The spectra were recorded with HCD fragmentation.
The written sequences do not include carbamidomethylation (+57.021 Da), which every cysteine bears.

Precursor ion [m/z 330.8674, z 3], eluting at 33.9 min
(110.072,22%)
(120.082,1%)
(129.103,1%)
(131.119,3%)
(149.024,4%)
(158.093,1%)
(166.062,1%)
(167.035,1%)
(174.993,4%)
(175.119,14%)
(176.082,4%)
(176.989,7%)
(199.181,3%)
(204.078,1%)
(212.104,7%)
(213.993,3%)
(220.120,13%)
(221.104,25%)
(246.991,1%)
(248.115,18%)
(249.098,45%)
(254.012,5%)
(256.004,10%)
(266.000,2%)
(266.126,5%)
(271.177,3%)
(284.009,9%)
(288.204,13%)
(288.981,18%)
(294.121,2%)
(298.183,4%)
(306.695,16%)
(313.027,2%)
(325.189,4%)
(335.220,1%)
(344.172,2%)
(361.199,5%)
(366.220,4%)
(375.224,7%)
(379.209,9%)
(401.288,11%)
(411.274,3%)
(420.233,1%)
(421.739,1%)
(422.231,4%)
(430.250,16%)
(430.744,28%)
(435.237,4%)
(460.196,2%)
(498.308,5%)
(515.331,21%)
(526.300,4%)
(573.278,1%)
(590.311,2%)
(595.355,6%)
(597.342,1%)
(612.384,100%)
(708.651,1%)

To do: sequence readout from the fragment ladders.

The precursor at m/z 330.8674 with charge 3+ has a neutral mass of 989.580 Da.

y series | from C-terminus | start H2O + H+ (19.018):
y1 175.119: +156.101 = R
y2 288.204: +113.085 = L/I
y3 401.288: +113.084 = L/I
y4 515.331: +114.043 = N
y5 612.384: +97.053 = P
What remains between the final y ion and the whole peptide (MH+)? 378.20 = unidentified residues

The b series goes from the N-terminus, and its starting value is a proton (1.007):
b? 379.209: +378.202 = unidentified residues
b? 590.311: +211.102 = a gap that may be N + P (this step gives no order)
Last b ion to whole peptide (MH+, less water): 382.27 = unidentified residues

These steps get as far as [378.202 Da]PNLLR, leaving the gaps open. I and L are not distinguished.

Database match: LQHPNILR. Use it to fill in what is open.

378.202: LQH, 378.202 by calculation
The peptide's calculated mass is 989.577 Da.

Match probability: 0.99
What each peak is:
| m/z | ion |
|---|---|
| 110.072 | imm. H |
| 158.093 | y1-NH3 |
| 175.119 | y1 |
| 212.104 | int(PN) |
| 266.126 | int(QH) |
| 271.177 | y2-NH3 |
| 288.204 | y2 |
| 298.183 | y5-NH3++ |
| 306.695 | y5++ |
| 325.189 | precursor-NH3+++ |
| 361.199 | b3-H2O |
| 375.224 | y6++ |
| 379.209 | b3 |
| 401.288 | y3 |
| 430.744 | y7-NH3++ |
| 498.308 | y4-NH3 |
| 515.331 | y4 |
| 573.278 | b5-NH3 |
| 590.311 | b5 |
| 595.355 | y5-NH3 |
| 612.384 | y5 |